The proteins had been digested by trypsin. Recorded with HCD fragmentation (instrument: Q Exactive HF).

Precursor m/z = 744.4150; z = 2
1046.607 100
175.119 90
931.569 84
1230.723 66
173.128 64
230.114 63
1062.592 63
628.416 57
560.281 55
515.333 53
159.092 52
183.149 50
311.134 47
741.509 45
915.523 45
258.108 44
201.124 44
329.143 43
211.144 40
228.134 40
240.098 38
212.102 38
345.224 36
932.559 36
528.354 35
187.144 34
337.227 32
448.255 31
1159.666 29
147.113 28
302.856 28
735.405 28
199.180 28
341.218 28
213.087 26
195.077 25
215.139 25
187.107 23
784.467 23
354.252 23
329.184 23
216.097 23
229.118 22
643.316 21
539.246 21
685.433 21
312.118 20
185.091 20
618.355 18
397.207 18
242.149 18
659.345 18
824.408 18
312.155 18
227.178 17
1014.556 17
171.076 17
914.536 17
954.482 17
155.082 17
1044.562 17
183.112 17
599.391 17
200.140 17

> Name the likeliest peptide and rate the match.
QEAIDW(+3.99)LLGLAVR - good, 90%

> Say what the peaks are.
159.092 = imm. W, 175.119 = y(1), 199.180 = int(LL-CO), 201.124 = int(ID-CO), 227.178 = int(LL), 229.118 = int(ID), 230.114 = a(2), 240.098 = b(2)-H2O, 242.149 = int(GLA), 258.108 = b(2), 311.134 = b(3)-H2O, 312.118 = b(3)-NH3, 329.143 = b(3), 341.218 = int(GLAV), 345.224 = y(3), 515.333 = y(5), 539.246 = b(5)-H2O, 628.416 = y(6), 735.405 = p-H2O++, 741.509 = y(7), 914.536 = y(8)-NH3, 931.569 = y(8), 1046.607 = y(9), 1159.666 = y(10), 1230.723 = y(11)

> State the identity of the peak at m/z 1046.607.
mz=1046.607; ion=y(9); description=the last 9 residues (DWLLGLAVR), charge 1+

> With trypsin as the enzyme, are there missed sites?
No missed sites.

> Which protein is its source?
RNA transcription, translation and transport factor protein (RTRAF, Q9Y224), residues 77 to 89.

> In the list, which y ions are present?
y1, y3, y5, y6, y7, y8, y9, y10 and y11.